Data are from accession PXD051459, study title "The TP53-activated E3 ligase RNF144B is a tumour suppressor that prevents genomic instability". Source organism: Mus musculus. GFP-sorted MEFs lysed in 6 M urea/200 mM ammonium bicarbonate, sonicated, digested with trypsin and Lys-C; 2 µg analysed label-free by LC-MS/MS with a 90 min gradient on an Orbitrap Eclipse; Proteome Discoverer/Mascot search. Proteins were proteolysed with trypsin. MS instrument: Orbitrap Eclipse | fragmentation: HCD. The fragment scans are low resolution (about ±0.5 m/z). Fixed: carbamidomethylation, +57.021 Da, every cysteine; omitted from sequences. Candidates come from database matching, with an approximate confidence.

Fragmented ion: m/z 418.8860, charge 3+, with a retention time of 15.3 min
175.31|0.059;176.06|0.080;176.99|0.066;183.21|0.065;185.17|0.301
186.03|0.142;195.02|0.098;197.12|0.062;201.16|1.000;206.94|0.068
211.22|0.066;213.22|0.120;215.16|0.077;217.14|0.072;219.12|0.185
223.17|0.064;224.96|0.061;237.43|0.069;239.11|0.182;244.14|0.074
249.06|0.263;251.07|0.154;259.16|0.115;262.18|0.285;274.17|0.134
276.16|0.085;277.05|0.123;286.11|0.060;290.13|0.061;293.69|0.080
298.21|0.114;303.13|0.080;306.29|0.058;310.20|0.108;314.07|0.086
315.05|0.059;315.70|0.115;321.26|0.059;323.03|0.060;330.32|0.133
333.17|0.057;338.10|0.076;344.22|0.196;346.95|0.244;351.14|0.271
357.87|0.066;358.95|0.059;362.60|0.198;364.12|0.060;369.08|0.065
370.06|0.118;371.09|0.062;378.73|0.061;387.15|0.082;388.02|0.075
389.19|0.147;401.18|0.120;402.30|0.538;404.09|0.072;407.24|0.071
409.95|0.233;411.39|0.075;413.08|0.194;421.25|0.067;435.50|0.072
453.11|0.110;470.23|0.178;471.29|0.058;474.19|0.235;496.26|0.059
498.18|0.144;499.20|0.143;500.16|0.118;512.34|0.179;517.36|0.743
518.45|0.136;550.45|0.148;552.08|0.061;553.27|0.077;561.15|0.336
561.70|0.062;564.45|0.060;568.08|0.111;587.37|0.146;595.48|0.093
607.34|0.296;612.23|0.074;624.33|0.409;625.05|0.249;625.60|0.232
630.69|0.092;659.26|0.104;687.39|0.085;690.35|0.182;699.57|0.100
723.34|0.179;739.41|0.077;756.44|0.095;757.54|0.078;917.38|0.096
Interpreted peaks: 239.11 -> b2, 259.16 -> y4²⁺, 303.13 -> y2, 310.20 -> a3, 315.70 -> y5²⁺, 344.22 -> y6²⁺, 402.30 -> y3, 413.08 -> precursor-H2O³⁺, 517.36 -> y4, 518.45 -> y4 13C, 687.39 -> y6
Match: HTVDDGLDVRK
Assignment confidence: very strong, 99%
Also possible: none in contention
Molecular formula: C52H87N17O19 | Calculated mass: 1253.6364 Da | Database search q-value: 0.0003 | Protein match: Cullin-associated NEDD8-dissociated protein 2 (Cand2, Q6ZQ73) | Precursor neutral mass: 1253.636 Da | Order taken from the database: H1-T2, V3-D5, R10-K11